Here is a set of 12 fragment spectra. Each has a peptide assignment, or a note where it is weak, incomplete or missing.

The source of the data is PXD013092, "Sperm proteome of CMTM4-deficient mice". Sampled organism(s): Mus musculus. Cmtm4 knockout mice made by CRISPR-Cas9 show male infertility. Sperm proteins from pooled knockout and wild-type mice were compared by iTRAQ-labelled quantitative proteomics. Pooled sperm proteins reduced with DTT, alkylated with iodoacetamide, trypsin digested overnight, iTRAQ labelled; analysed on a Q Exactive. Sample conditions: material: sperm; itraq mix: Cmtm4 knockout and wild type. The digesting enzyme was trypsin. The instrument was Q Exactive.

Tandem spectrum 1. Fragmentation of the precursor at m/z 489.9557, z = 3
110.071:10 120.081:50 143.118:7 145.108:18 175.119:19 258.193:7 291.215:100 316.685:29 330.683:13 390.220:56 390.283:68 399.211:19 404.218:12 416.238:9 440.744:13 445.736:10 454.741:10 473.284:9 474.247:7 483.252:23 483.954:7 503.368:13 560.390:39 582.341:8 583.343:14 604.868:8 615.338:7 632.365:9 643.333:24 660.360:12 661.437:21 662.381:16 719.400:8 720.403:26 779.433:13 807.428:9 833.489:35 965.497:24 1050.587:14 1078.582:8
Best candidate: [iTRAQ4plex]-DRPFFTGLVK[iTRAQ4plex] - 99%
Assignments:
y1: 291.22
y2: 390.28
immonium F: 120.08
y4: 560.39
b7: 965.50
b4-NH3: 643.33
b7++: 483.25
y5: 661.44
b2-NH3: 399.21
whole tag: 145.11
a8: 1050.59
b4++: 330.68
y3: 503.37
a5: 779.43
b5++: 404.22
b4: 660.36
b6++: 454.74
b6-H2O++: 445.74
a4: 632.37
b5: 807.43
b2: 416.24
b8: 1078.58
y9++: 604.87
precursor-H2O+++: 483.95
b7-H2O++: 474.25

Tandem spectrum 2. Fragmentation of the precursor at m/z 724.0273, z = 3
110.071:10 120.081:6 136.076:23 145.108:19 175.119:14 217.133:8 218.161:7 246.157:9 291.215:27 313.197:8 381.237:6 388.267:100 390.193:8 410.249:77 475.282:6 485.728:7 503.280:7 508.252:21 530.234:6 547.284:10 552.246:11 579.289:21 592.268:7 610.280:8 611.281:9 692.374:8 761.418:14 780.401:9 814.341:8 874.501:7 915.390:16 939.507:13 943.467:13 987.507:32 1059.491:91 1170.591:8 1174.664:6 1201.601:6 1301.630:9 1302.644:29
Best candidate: [iTRAQ4plex]-VHYENNSPFLTITSM[Oxidation]TR - 60%
Assignments:
immonium Y: 136.08
whole tag: 145.11
y7-CH4SO: 761.42
y1: 175.12
y5-CH4SO: 547.28
immonium H: 110.07
y5: 611.28
b12++: 780.40
y8-CH4SO: 874.50
b7-H2O++: 485.73
immonium F: 120.08
b2: 381.24

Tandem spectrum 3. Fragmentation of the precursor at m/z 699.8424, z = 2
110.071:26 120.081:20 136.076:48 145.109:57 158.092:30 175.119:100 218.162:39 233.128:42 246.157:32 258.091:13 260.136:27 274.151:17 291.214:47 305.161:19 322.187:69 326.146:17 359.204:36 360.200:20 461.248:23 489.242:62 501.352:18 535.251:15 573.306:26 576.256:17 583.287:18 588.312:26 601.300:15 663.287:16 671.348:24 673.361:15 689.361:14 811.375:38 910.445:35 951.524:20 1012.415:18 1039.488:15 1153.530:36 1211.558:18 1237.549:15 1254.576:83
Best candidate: [iTRAQ4plex]-TNEVTMQEFR - 99%
Assignments:
y1: 175.12
y2: 322.19
b3: 489.24
whole tag: 145.11
a1: 218.16
y6: 811.38
y9: 1153.53
y7: 910.45
b1: 246.16
y1-NH3: 158.09
b4: 588.31
b5-H2O: 671.35
a3: 461.25
immonium F: 120.08
b2: 360.20
y2-NH3: 305.16
y8: 1039.49
b5: 689.36

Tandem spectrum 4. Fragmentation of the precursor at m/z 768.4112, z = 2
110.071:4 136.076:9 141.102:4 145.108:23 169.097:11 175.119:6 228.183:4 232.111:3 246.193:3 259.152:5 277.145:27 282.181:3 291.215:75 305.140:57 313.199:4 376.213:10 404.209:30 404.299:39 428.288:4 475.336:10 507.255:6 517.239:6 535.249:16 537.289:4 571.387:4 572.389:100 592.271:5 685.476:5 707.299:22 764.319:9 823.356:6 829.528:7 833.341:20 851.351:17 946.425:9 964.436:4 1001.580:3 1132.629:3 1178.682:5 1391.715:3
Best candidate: [iTRAQ4plex]-C[Carbamidomethyl]VMGDGSIPAIK[iTRAQ4plex] - 99%
Assignments:
y4: 572.39
y1: 291.22
b1: 305.14
y2: 404.30
b2: 404.21
a1: 277.15
whole tag: 145.11
b5: 707.30
b7-H2O: 833.34
b7: 851.35
b3: 535.25
int(PA): 169.10
a2: 376.21
y3: 475.34
b6: 764.32
b8-H2O: 946.43
y7: 829.53
b3-H2O: 517.24
a7: 823.36
a3: 507.26
b4: 592.27
y5: 685.48
int(PA-CO): 141.10
b8: 964.44
int(IPA): 282.18
y9: 1001.58

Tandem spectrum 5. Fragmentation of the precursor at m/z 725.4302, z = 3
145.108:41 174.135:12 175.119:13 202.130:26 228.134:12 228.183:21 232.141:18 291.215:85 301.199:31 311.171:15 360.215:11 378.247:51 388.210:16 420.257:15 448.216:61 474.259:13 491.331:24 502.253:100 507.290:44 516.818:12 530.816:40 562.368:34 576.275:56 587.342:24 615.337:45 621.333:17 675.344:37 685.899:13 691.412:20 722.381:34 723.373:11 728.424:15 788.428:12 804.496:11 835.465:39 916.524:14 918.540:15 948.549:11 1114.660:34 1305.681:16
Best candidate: [iTRAQ4plex]-STDQVIK[iTRAQ4plex]PVNLEALSK[iTRAQ4plex] - 99%
Assignments:
y1: 291.22
b3: 448.22
b4: 576.28
y2: 378.25
whole tag: 145.11
b7++: 530.82
b5: 675.34
y9: 1114.66
y4: 562.37
y3: 491.33
y5: 691.41
b1: 232.14
y7: 918.54
int(PVN): 311.17
b10++: 685.90
b6: 788.43
int(QV): 228.13
y6: 804.50

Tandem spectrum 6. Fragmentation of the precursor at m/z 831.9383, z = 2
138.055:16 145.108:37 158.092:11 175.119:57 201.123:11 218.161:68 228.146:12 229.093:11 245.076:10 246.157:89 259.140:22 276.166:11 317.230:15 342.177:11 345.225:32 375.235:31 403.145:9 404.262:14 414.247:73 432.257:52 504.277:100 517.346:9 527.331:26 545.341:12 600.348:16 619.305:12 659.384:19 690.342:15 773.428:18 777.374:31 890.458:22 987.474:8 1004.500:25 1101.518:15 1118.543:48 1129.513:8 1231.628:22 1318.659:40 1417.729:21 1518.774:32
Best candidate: [iTRAQ4plex]-TVSLNNLSADEVTR - 99%
Assignments:
y4: 504.28
b1: 246.16
b3-H2O: 414.25
a1: 218.16
y1: 175.12
b3: 432.26
y10: 1118.54
y12: 1318.66
whole tag: 145.11
b2: 345.23
y3: 375.24
y7: 777.37
b4-H2O: 527.33
y9: 1004.50
y8: 890.46
y11: 1231.63
y2-NH3: 259.14
y13: 1417.73
b5: 659.38
b6: 773.43
a2: 317.23
y6: 690.34
y10-NH3: 1101.52
a3: 404.26
y5: 619.31
b4: 545.34
y2: 276.17
int(NN): 229.09
int(LNN): 342.18
y1-NH3: 158.09
int(SL): 201.12
int(DE): 245.08
int(SADE): 403.15
a4: 517.35
y9-NH3: 987.47

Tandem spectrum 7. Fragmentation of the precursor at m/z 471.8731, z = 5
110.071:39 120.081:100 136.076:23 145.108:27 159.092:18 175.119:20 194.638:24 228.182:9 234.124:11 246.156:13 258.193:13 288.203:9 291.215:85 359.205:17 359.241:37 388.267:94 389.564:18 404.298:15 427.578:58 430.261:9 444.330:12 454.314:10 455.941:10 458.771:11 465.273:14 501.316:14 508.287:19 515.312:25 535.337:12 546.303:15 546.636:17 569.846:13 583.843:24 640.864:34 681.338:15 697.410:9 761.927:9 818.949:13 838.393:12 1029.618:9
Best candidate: [iTRAQ4plex]-VIDK[iTRAQ4plex]DGIHNLENIAFPK[iTRAQ4plex] - 98%
Assignments:
immonium F: 120.08
y2: 388.27
y1: 291.22
b9+++: 427.58
immonium H: 110.07
b9++: 640.86
whole tag: 145.11
b7++: 515.31
b8++: 583.84
y2++: 194.64
b11+++: 508.29
b8+++: 389.56
b12+++ M+1: 546.64
b12+++: 546.30
int(IDK[iTRAQ4plex]): 501.32
b10+++: 465.27
b12++: 818.95
y3: 535.34
b6++: 458.77
b11++: 761.93
b10++: 697.41
b5++: 430.26
b7: 1029.62

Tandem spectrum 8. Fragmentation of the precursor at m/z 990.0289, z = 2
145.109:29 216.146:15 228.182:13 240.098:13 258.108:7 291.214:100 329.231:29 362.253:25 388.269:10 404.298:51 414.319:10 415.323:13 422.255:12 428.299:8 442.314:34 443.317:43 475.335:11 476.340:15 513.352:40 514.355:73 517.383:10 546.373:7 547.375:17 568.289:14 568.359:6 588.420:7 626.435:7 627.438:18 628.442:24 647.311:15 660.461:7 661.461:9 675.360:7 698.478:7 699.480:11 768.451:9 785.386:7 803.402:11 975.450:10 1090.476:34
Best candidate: [Acetyl]-ASGADSK[iTRAQ4plex]GDDLSTAILK[iTRAQ4plex] - 99%
Assignments:
y1: 291.21
y2: 404.30
b10: 1090.48
whole tag: 145.11
b3-H2O: 240.10
b7: 803.40
y3: 517.38
b9: 975.45
y12++: 768.45
b3: 258.11
b7-H2O: 785.39
y4: 588.42

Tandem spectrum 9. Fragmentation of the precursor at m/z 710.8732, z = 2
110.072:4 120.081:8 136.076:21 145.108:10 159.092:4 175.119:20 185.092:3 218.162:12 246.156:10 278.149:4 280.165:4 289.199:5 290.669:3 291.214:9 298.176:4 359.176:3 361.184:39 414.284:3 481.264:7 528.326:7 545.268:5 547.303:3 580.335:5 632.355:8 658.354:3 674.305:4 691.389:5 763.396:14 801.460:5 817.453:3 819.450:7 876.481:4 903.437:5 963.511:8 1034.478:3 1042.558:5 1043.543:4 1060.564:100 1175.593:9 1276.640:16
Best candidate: [iTRAQ4plex]-TDPSIMGGMIVR - 99%
Assignments:
y10: 1060.56
b2: 361.18
y1: 175.12
y7: 763.40
a1: 218.16
whole tag: 145.11
b1: 246.16
y11: 1175.59
y9: 963.51
y6: 632.36
y10-H2O: 1042.56
b8: 903.44
b4: 545.27
y10-NH3: 1043.54
int(PSI-H2O): 280.17
int(PSI): 298.18
y8: 876.48
b5: 658.35
int(IMGG): 359.18
b9: 1034.48
int(PS): 185.09

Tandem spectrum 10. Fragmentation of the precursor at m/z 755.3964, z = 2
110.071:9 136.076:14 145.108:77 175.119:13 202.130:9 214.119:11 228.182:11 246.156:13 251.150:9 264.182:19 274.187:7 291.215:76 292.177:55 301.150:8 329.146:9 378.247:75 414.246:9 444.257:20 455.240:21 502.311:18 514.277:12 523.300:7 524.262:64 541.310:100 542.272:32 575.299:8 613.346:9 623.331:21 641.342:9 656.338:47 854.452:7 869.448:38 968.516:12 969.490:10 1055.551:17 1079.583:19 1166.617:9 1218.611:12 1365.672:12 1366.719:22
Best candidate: [iTRAQ4plex]-FYSVNVDYSK[iTRAQ4plex] - 99%
Assignments:
y3: 541.31
whole tag: 145.11
y1: 291.22
y2: 378.25
b3-H2O: 524.26
b1: 292.18
y4: 656.34
y6: 869.45
b3: 542.27
b4-H2O: 623.33
b2: 455.24
a1: 264.18
y8: 1055.55
immonium Y: 136.08
a3: 514.28
y9: 1218.61
y7: 968.52
int(VN): 214.12
b4: 641.34
a4: 613.35
int(NVD): 329.15
int(SVN): 301.15
y1-NH3: 274.19
b6: 854.45
y3-H2O: 523.30

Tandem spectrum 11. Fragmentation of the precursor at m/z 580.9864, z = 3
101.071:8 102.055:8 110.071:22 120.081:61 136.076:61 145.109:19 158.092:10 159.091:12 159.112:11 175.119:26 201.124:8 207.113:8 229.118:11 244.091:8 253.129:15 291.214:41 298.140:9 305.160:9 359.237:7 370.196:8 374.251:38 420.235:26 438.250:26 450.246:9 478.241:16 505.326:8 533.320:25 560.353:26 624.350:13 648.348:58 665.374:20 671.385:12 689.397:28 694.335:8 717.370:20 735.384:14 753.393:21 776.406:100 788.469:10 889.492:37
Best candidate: [iTRAQ4plex]-QFIDQLVESVM[Oxidation]K[iTRAQ4plex] - 99%
Assignments:
b5: 776.41
immonium F: 120.08
b4: 648.35
y1: 291.21
y2-CH4SO: 374.25
b6: 889.49
y5-CH4SO: 689.40
y4-CH4SO: 560.35
b2: 420.24
y2: 438.25
b3: 533.32
y5: 753.39
whole tag: 145.11
y5-H2O: 735.38
y4: 624.35
int(ID): 229.12
immonium Q: 101.07
a3: 505.33
int(ID-CO): 201.12
immonium E: 102.06
int(DQ): 244.09

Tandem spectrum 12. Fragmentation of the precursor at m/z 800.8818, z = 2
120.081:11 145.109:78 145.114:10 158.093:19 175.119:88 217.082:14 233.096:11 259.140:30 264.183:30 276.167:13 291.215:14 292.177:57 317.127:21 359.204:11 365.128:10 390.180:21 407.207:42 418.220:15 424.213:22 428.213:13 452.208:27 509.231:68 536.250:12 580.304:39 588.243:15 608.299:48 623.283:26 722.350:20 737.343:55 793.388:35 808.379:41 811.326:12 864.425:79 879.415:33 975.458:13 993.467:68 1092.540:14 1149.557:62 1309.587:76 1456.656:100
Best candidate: [iTRAQ4plex]-FC[Carbamidomethyl]GVEAAVSEMTR - 99%
Assignments:
y1: 175.12
y8: 864.43
whole tag: 145.11
y12: 1309.59
y9: 993.47
b3: 509.23
y11: 1149.56
b1: 292.18
b5: 737.34
b4: 608.30
y3: 407.21
b6: 808.38
a4: 580.30
y7: 793.39
b7: 879.42
y2-NH3: 259.14
a1: 264.18
b2: 452.21
y5: 623.28
a2: 424.21
int(C[Carbamidomethyl]GV): 317.13
y3-NH3: 390.18
y6: 722.35
y1-NH3: 158.09
y10: 1092.54
int(SE): 217.08
y2: 276.17
y9-H2O: 975.46
y4: 536.25
int(MT): 233.10
immonium F: 120.08